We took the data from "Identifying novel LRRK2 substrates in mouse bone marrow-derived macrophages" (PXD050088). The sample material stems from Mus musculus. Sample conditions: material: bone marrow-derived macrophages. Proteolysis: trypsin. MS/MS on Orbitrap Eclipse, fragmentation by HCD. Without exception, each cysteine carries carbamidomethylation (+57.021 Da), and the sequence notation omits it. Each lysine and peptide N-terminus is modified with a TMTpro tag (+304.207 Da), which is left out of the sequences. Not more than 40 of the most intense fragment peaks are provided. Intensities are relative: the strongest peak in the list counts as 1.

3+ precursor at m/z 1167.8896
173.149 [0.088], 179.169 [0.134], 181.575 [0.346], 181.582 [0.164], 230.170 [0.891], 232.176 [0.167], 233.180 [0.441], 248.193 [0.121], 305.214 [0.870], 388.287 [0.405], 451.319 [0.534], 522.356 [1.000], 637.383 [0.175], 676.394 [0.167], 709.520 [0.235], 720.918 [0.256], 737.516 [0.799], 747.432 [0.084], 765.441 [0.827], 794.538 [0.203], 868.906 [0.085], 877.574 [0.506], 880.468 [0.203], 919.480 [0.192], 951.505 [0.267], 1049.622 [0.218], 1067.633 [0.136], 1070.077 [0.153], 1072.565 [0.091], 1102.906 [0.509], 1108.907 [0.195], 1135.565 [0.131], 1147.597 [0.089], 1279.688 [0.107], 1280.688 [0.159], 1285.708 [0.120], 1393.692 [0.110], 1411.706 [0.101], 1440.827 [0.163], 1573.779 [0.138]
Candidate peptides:
- KGT(ph)GDCS(ph)DEEVDGKADGADAK, probability 99%
Mods: phosphorylation on T3 and phosphorylation on S7
Formula: C114[13C]28H235N29[15N]8O57P2S
Mass error: -1.6 ppm
Explained intensity: 57%
Bond coverage: 10 of 20
Measured neutral mass: 3500.647 Da
Interpreted peaks: 305.214 [tag ion], 451.319 [y_1], 522.356 [y_2], 637.383 [y_3], 676.394 [int. DGKA], 709.520 [a_1], 720.918 [y_9(2+)], 737.516 [b_1], 747.432 [y_5-H2O], 765.441 [y_5], 794.538 [b_2], 877.574 [b_3-H3PO4], 880.468 [y_6], 951.505 [y_7], 1049.622 [b_5-H3PO4], 1147.597 [b_5], 1440.827 [y_9]